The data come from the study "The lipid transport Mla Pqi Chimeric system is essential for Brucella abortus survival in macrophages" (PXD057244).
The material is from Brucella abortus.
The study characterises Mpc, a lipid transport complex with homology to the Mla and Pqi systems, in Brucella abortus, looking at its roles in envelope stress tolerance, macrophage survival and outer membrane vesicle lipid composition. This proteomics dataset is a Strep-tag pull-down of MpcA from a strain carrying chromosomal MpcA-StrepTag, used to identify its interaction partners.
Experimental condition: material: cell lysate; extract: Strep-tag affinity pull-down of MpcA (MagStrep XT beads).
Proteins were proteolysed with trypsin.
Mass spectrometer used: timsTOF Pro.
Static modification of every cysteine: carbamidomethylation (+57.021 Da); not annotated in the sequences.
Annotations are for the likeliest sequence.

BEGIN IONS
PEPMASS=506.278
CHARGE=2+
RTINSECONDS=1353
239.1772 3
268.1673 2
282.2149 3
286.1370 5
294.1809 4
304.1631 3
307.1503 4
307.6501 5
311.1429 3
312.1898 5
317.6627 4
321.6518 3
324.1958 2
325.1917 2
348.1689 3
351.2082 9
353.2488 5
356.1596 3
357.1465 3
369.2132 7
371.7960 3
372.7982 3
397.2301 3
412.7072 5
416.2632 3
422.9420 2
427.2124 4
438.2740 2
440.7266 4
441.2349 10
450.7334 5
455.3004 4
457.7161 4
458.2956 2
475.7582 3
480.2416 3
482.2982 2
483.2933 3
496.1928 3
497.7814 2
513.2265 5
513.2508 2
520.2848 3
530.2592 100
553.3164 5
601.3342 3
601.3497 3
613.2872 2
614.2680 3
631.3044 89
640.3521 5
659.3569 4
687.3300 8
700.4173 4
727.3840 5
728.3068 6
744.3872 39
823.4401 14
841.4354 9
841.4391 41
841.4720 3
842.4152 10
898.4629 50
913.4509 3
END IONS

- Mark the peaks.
  530.2592 y4, 631.3044 y5, 898.4629 y8, 841.4391 y7, 744.3872 y6, 823.4401 y7-H2O, 441.2349 internal LTPE, 369.2132 internal GPLT, 513.2265 y4-NH3, 312.1898 internal PLT, 412.7072 y7-NH3++, 294.1809 internal PLT-H2O, 440.7266 y8-H2O++, 307.1503 y5-H2O++, 304.1631 y2, 614.2680 y5-NH3, 482.2982 b5, 268.1673 b3, 613.2872 y5-H2O

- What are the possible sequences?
  IGPLTPEER - very high, 99%

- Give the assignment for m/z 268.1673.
  The peak at m/z 268.1673 belongs to b3, i.e. the first 3 residues (IGP), charge 1+.